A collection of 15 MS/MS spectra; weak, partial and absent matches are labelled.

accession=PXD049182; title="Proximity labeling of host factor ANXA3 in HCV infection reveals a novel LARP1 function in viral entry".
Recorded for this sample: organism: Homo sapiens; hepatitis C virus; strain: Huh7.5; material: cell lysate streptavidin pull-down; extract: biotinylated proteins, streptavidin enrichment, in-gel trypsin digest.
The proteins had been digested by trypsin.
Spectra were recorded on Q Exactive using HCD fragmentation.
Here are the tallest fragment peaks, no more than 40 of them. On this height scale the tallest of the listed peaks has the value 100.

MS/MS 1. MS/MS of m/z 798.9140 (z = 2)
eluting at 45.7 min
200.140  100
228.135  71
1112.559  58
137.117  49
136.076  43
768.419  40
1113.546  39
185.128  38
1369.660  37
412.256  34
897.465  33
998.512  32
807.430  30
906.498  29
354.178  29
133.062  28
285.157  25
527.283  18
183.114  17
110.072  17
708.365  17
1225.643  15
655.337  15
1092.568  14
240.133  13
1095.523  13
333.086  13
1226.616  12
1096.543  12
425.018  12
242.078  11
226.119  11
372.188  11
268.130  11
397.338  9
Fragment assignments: 200.140 is a2 | 228.135 is b2 | 1112.559 is y9 | 768.419 is y6 | 185.128 is y1 | 412.256 is y3 | 897.465 is y7 | 998.512 is y8 | 354.178 is b4-H2O | 285.157 is b3 | 527.283 is y4 | 1225.643 is y10 | 655.337 is y5 | 1095.523 is y9-NH3 | 372.188 is b4 | 268.130 is b3-NH3
ID: NLGSINTELQDVQR[Label:13C(6)15N(4)]
Estimated probability: 0.99
Modified residues: a heavy SILAC label on R14 | Elemental formula: C59[13C]6H111N17[15N]4O25 | Bond coverage: 11 of 13

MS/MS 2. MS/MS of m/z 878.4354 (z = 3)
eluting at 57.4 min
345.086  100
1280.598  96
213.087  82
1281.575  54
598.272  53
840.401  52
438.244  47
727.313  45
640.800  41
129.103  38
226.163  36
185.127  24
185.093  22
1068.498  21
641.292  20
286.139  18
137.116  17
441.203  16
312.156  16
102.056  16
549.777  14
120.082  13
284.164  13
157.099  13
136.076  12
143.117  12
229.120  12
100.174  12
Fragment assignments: 1280.598 is y11 | 213.087 is internal-PD | 598.272 is y5 | 840.401 is y7 | 438.244 is y4 | 727.313 is y6 | 640.800 is y11++ | 129.103 is internal-VG-CO | 226.163 is y2 | 185.093 is internal-PS | 1068.498 is y9 | 286.139 is internal-GDL | 137.116 is y1-H2O | 312.156 is internal-VPD | 102.056 is imm. E | 157.099 is internal-VG | 229.120 is internal-DL
ID: LEGDLTGPSVGVEVPDVELEC[Carbamidomethyl]PDAK[Label:13C(6)15N(2)]
Estimated probability: 0.90
Modified residues: carbamidomethylation on C21 and a heavy SILAC label on K25 | Elemental formula: C106[13C]6H181N25[15N]2O43S | Bond coverage: 7 of 24

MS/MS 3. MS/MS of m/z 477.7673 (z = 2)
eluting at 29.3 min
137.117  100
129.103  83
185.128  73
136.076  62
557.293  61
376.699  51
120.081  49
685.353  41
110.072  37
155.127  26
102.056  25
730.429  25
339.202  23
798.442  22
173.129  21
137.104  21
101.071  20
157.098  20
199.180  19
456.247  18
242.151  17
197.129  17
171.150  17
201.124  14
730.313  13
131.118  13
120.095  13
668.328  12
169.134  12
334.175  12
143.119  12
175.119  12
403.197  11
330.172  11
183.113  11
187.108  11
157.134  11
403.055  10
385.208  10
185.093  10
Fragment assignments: 129.103 is a2 | 185.128 is y1 | 557.293 is y5 | 685.353 is y6 | 102.056 is imm. E | 798.442 is y7 | 101.071 is imm. Q | 157.098 is b2 | 456.247 is y4 | 668.328 is y6-NH3 | 334.175 is y6-H2O++ | 385.208 is y3
ID: GVLQTAAER[Label:13C(6)15N(4)]
Estimated probability: 0.99
Modified residues: a heavy SILAC label on R9 | Elemental formula: C33[13C]6H69N9[15N]4O14 | Bond coverage: 6 of 8

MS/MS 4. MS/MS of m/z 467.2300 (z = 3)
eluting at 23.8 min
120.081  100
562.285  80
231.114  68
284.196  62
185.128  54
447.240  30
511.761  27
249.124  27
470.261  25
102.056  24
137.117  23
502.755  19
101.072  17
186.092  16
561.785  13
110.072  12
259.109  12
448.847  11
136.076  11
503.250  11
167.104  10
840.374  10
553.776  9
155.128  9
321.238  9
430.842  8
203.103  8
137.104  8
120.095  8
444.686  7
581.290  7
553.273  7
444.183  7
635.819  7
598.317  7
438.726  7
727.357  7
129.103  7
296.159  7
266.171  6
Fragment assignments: 120.081 is imm. F | 562.285 is y9++ | 284.196 is y2 | 185.128 is y1 | 447.240 is y7++ | 511.761 is y8++ | 249.124 is a2 | 470.261 is y4 | 102.056 is a1 | 502.755 is y8-H2O++ | 101.072 is imm. Q | 259.109 is b2-H2O | 503.250 is y8-NH3++ | 553.776 is y9-NH3++ | 581.290 is y5-NH3 | 635.819 is y10++ | 598.317 is y5 | 438.726 is y7-NH3++ | 727.357 is y6 | 296.159 is internal-ER[Label:13C(6)15N(4)]
ID: EFTER[Label:13C(6)15N(4)]EQGEVR[Label:13C(6)15N(4)]
Estimated probability: 0.99
Modified residues: a heavy SILAC label on R5 and a heavy SILAC label on R11 | Elemental formula: C45[13C]12H90N10[15N]8O22 | Bond coverage: 9 of 10

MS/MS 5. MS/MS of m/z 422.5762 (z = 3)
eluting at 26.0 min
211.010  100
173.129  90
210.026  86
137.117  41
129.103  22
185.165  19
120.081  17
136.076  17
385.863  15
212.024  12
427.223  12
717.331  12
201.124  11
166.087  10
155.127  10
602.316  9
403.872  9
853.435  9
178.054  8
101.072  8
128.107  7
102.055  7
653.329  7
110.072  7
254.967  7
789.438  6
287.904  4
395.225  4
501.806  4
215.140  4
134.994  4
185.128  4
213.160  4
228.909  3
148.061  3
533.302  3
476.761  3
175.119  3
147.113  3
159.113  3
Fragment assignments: 173.129 is a2 | 137.117 is y1-H2O | 427.223 is y7++ | 717.331 is y6 | 201.124 is b2 | 155.127 is y1 | 602.316 is y5 | 853.435 is y7 | 101.072 is imm. Q | 395.225 is y7-CH4SO++ | 533.302 is y9++ | 476.761 is y8++
ID: SILVK[Label:13C(6)15N(2)]DTQAM[Oxidation]K[Label:13C(6)15N(2)]
Estimated probability: 0.85
Modified residues: a heavy SILAC label on K5, oxidation on M10 and a heavy SILAC label on K11 | Elemental formula: C41[13C]12H96N10[15N]4O18S | Bond coverage: 6 of 10

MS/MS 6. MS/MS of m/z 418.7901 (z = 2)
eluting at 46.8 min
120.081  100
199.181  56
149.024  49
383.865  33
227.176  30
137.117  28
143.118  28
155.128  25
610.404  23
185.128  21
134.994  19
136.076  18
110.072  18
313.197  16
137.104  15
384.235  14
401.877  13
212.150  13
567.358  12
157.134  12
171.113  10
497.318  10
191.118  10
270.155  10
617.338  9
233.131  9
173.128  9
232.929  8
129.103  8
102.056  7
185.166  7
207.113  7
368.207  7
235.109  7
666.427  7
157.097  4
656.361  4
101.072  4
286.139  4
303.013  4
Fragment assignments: 199.181 is a2 | 227.176 is b2 | 137.117 is y1-H2O | 155.128 is y1 | 610.404 is y6 | 313.197 is y3 | 384.235 is y4 | 212.150 is y2 | 497.318 is y5
ID: LLLIATGK[Label:13C(6)15N(2)]
Estimated probability: 0.99
Modified residues: a heavy SILAC label on K8 | Elemental formula: C33[13C]6H73N7[15N]2O10 | Bond coverage: 6 of 7

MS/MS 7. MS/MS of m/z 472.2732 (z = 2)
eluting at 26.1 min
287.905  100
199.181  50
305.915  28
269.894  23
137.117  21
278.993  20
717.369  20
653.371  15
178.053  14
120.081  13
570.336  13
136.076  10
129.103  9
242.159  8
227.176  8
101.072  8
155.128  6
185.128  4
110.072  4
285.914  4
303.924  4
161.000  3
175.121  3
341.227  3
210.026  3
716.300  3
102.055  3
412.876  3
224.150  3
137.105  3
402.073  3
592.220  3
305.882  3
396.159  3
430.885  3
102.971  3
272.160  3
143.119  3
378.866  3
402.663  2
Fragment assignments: 199.181 is a2 | 137.117 is y1-H2O | 717.369 is y6 | 653.371 is y6-CH4SO | 570.336 is y5 | 242.159 is y2 | 227.176 is b2 | 101.072 is imm. Q | 155.128 is y1 | 341.227 is y3 | 224.150 is y2-H2O
ID: LIM[Oxidation]TQVSK[Label:13C(6)15N(2)]
Estimated probability: 0.99
Modified residues: oxidation on M3 and a heavy SILAC label on K8 | Elemental formula: C34[13C]6H74N8[15N]2O13S | Bond coverage: 5 of 7

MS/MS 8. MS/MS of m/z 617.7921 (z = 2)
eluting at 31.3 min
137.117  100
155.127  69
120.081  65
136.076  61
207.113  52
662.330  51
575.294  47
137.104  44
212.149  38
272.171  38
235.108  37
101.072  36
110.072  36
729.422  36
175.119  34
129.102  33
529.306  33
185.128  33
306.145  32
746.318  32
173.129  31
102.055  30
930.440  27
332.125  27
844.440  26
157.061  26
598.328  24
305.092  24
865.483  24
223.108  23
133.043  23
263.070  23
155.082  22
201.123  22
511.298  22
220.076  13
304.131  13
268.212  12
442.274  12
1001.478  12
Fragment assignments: 137.117 is y1-H2O | 155.127 is y1 | 101.072 is imm. Q | 729.422 is y7 | 529.306 is y5 | 844.440 is y8 | 263.070 is b2 | 511.298 is y5-H2O | 268.212 is y2 | 442.274 is y4
ID: M[Oxidation]DQDSLSSSLK[Label:13C(6)15N(2)]
Estimated probability: 0.99
Modified residues: oxidation on M1 and a heavy SILAC label on K11 | Elemental formula: C42[13C]6H83N11[15N]2O22S | Bond coverage: 7 of 10

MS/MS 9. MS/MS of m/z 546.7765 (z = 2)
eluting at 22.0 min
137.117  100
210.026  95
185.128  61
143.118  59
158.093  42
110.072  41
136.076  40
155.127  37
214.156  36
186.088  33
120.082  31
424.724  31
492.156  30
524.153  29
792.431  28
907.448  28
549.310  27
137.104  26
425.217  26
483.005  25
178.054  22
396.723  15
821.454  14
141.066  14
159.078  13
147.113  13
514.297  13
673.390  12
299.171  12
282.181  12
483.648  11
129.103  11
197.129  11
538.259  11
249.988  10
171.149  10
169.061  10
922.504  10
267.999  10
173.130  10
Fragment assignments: 185.128 is y1 | 158.093 is a2 | 110.072 is imm. H | 186.088 is b2 | 792.431 is y7 | 907.448 is y8 | 549.310 is y4 | 396.723 is y7++ | 299.171 is y2 | 538.259 is precursor-NH3++ | 169.061 is b2-NH3
ID: NADSGVHLNR[Label:13C(6)15N(4)]
Estimated probability: 0.99
Modified residues: a heavy SILAC label on R10 | Elemental formula: C37[13C]6H71N13[15N]4O16 | Bond coverage: 5 of 9

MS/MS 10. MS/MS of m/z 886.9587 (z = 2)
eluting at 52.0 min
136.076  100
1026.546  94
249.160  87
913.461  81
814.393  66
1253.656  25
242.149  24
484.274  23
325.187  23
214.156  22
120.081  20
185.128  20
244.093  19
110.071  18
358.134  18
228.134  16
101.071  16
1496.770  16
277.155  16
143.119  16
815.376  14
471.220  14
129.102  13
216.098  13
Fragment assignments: 136.076 is imm. Y | 1026.546 is y9 | 249.160 is a2 | 913.461 is y8 | 814.393 is y7 | 242.149 is y2 | 484.274 is y4 | 185.128 is y1 | 244.093 is internal-NE | 358.134 is internal-NEN | 228.134 is internal-IN | 1496.770 is y13 | 277.155 is b2 | 471.220 is internal-INEN | 216.098 is internal-NT
ID: YINENLIVNTDELGR[Label:13C(6)15N(4)]
Estimated probability: 0.99
Modified residues: a heavy SILAC label on R15 | Elemental formula: C70[13C]6H123N17[15N]4O27 | Bond coverage: 7 of 14

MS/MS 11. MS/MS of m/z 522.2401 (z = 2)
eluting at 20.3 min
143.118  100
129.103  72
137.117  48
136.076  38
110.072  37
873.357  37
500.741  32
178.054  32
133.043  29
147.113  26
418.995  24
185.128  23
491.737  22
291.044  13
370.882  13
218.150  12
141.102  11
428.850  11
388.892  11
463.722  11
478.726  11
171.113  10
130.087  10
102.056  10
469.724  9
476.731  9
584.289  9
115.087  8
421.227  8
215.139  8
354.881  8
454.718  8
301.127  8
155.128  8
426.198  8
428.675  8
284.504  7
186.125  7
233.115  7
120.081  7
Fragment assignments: 143.118 is a2 | 137.117 is y1-H2O | 136.076 is imm. Y | 110.072 is imm. H | 873.357 is y6 | 133.043 is imm. C(cam) | 171.113 is b2 | 102.056 is imm. E | 584.289 is y4 | 421.227 is y3 | 155.128 is y1 | 428.675 is y6-NH3++
ID: GIC[Carbamidomethyl]EYHEK[Label:13C(6)15N(2)]
Estimated probability: 0.55

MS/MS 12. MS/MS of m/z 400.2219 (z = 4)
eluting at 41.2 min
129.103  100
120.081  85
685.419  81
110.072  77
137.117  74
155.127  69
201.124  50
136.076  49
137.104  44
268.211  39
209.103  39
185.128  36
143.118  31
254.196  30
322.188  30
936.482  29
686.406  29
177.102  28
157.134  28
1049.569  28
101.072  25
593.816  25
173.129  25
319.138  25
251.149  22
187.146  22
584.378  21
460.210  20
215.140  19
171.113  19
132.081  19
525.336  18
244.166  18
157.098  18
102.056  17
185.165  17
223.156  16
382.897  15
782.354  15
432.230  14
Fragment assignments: 110.072 is imm. H | 137.117 is y1-H2O | 155.127 is y1 | 268.211 is y2 | 322.188 is internal-LAH | 936.482 is y7 | 1049.569 is y8 | 101.072 is a2 | 593.816 is y9++ | 102.056 is imm. E
ID: AGVLAHLEEER[Label:13C(6)15N(4)]DLK[Label:13C(6)15N(2)]
Estimated probability: 0.60

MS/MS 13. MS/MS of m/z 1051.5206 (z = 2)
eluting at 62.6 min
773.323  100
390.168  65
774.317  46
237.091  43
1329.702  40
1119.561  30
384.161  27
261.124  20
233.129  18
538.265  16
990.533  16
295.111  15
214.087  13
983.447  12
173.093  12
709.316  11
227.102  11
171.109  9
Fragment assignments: 773.323 is y6 | 237.091 is y2 | 1329.702 is b12 | 1119.561 is b10 | 384.161 is y3 | 261.124 is internal-PY | 233.129 is internal-PY-CO | 538.265 is b5 | 990.533 is b9 | 295.111 is internal-FM[Oxidation] | 983.447 is y8 | 173.093 is y2-CH4SO | 709.316 is y6-CH4SO | 227.102 is internal-EP
ID: TNGK[Label:13C(6)15N(2)]EPELLEPIPYEFM[Oxidation]A
Estimated probability: 0.90
Modified residues: a heavy SILAC label on K4 and oxidation on M17 | Elemental formula: C89[13C]6H144N18[15N]2O31S | Bond coverage: 6 of 17

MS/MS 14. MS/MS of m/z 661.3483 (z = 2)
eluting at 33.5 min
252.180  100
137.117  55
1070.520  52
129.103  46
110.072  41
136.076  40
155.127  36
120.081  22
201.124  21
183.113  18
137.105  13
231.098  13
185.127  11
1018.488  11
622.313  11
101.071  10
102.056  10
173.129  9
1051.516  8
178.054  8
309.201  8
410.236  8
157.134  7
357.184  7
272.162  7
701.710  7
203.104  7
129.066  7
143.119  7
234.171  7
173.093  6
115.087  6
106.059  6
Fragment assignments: 252.180 is y2 | 137.117 is y1-H2O | 1070.520 is b9 | 155.127 is y1 | 120.081 is imm. F | 231.098 is b2 | 102.056 is imm. E | 203.104 is a2 | 234.171 is y2-H2O
ID: TEISFR[Label:13C(6)15N(4)]PNDPK[Label:13C(6)15N(2)]
Estimated probability: 0.40

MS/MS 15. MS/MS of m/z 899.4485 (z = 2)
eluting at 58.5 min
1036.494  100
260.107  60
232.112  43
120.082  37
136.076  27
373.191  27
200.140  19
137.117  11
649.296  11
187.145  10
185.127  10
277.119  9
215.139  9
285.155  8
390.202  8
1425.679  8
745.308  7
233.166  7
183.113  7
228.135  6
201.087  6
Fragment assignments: 1036.494 is y10 | 260.107 is b2 | 232.112 is a2 | 120.082 is imm. F | 373.191 is b3 | 649.296 is b5 | 185.127 is y1 | 277.119 is internal-FE | 390.202 is internal-IFE | 1425.679 is y13 | 201.087 is internal-EA
ID: C[Carbamidomethyl]VIFEIPGAPDDEAVR[Label:13C(6)15N(4)]
Estimated probability: 0.50